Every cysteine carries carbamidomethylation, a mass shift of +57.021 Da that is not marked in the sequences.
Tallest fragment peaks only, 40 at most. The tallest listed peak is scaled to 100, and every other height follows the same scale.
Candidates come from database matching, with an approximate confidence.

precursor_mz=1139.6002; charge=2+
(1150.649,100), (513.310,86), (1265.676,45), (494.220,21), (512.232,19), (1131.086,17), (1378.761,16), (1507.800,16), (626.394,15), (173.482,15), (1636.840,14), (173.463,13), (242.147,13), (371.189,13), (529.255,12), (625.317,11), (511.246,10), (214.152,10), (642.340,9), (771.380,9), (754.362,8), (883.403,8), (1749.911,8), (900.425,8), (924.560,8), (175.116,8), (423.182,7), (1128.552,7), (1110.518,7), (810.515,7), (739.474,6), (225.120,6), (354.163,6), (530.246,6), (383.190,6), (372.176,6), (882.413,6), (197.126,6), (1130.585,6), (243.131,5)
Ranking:
* QLESALEEIDPENALLPAGLR (99%)
Calculated mass: 2277.1852 Da | Precursor mass error: +0.3 ppm | Matched intensity: 86% | Precursor neutral mass: 2277.186 Da | Order not shown by the fragments: Q1-L2, S4-A5, P11-E12, P17-L20
Ion assignments:
(1150.649,100) = y(11), (513.310,86) = y(5), (1265.676,45) = y(12), (494.220,21) = unknown, (512.232,19) = b(5)-NH3, (1131.086,17) = p-NH3++, (1378.761,16) = y(13), (1507.800,16) = y(14), (626.394,15) = y(6), (173.482,15) = unknown, (1636.840,14) = y(15), (173.463,13) = unknown, (242.147,13) = b(2), (371.189,13) = b(3), (529.255,12) = b(5), (625.317,11) = b(6)-NH3, (511.246,10) = b(5)-H2O, (214.152,10) = a(2), (642.340,9) = b(6), (771.380,9) = b(7), (754.362,8) = b(7)-NH3, (883.403,8) = b(8)-NH3, (1749.911,8) = y(16), (900.425,8) = b(8), (924.560,8) = y(9), (175.116,8) = y(1), (423.182,7) = unknown, (1128.552,7) = unknown, (1110.518,7) = b(10)-H2O, (810.515,7) = y(8), (739.474,6) = y(7), (225.120,6) = b(2)-NH3, (354.163,6) = b(3)-NH3, (530.246,6) = unknown, (383.190,6) = unknown, (372.176,6) = LEE internal, (882.413,6) = b(8)-H2O, (197.126,6) = unknown, (1130.585,6) = p-H2O++, (243.131,5) = LE internal

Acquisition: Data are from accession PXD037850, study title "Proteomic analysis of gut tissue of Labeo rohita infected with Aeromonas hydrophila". Species: Labeo rohita. Experimental condition: material: intestine tissue; treatment: vehicle (PBS injection); time: 48 hours post infection. Enzyme used for proteolysis: trypsin. Acquired on Orbitrap Fusion with HCD.